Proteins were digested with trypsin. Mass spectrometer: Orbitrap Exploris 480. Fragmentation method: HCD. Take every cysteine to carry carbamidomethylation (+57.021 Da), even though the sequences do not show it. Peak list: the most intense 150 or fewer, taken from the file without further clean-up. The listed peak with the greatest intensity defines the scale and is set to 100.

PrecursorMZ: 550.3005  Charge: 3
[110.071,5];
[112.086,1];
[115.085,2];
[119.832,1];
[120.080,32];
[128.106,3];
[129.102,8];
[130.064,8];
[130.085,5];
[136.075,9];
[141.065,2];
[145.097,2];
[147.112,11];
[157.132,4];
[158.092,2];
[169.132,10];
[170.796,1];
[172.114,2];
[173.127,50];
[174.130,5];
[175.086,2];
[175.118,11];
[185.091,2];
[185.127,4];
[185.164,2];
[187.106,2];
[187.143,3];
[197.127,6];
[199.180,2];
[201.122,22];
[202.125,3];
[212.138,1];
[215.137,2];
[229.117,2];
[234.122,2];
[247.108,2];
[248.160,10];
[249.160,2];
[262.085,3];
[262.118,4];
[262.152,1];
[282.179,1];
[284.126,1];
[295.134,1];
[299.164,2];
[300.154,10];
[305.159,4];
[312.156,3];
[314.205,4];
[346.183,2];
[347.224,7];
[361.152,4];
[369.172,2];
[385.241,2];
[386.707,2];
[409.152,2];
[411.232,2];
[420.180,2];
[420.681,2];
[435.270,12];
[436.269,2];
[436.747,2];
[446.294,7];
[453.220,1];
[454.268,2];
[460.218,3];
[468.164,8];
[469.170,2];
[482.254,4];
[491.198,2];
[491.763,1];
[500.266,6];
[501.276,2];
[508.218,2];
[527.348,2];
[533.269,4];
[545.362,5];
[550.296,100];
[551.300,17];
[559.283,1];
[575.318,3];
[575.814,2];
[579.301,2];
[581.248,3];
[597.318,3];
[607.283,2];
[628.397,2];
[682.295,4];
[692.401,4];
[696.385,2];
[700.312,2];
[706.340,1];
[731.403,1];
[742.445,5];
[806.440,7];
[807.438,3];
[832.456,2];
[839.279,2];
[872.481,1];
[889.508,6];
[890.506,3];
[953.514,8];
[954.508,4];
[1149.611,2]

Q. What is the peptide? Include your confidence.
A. TVLADPVFNM(+15.99)VVVTK 99%

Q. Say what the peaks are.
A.
| m/z | ion |
|---|---|
| 147.112 | y1 |
| 248.160 | y2 |
| 347.224 | y3 |
| 446.294 | y4 |
| 545.362 | y5 |
| 692.401 | y6 |
| 806.440 | y7 |
| 953.514 | y8 |
| 1149.611 | y10 |
| 575.318 | y10++ |
| 201.122 | b2 |
| 314.205 | b3 |
| 385.241 | b4 |
| 500.266 | b5 |
| 597.318 | b6 |
| 696.385 | b7 |
| 129.102 | y1-H2O |
| 130.085 | y1-NH3 |
| 215.137 | y4-NH3++ |
| 527.348 | y5-H2O |
| 628.397 | y6-CH4SO |
| 742.445 | y7-CH4SO |
| 889.508 | y8-CH4SO |
| 482.254 | b5-H2O |
| 579.301 | b6-H2O |
| 173.127 | a2 |
| 157.132 | int(LA-CO) |
| 169.132 | int(PV-CO) |
| 185.127 | int(LA) |
| 197.127 | int(PV) |
| 234.122 | int(FN-CO) |
| 247.108 | int(M(+15.99)V) |
| 262.085 | int(NM(+15.99)) |
| 262.118 | int(FN) |
| 300.154 | int(LAD) |
| 312.156 | int(DPV) |
| 361.152 | int(NM(+15.99)V) |
| 409.152 | int(FNM(+15.99)) |
| 460.218 | int(NM(+15.99)VV) |
| 508.218 | int(VFNM(+15.99)) |
| 120.080 | imm F |
| 174.130 | a2 isotope |
| 202.125 | b2 isotope |
| 575.814 | y10++ isotope |
| 807.438 | y7 isotope |
| 890.506 | y8-CH4SO isotope |